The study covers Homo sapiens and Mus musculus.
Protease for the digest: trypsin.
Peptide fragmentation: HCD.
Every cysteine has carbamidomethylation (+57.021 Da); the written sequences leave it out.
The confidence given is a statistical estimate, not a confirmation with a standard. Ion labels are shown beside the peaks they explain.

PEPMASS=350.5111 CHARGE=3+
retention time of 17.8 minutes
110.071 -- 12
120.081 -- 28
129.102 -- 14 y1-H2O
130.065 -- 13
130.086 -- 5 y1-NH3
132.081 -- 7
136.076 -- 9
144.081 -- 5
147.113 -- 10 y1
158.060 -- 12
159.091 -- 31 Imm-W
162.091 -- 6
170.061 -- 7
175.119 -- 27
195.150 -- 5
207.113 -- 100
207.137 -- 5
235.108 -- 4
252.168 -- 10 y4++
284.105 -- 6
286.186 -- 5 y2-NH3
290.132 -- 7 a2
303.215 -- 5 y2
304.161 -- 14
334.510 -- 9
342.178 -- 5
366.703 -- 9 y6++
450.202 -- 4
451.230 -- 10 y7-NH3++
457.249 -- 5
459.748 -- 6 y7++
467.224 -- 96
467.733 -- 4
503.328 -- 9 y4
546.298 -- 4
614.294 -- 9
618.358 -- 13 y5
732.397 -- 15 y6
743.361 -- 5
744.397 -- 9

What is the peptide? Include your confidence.
MWNDTVRK (99%)

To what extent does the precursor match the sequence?
The error is -0.9 ppm, given a calculated m/z of 350.5114.

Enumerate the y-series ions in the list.
y1, y2, y4, y5, y6 and y7.

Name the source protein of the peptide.
Adhesion G protein-coupled receptor L3 (ADGRL3, Q9HAR2, Homo sapiens), residues 1155 to 1162; number of other genes with the same peptide: 5.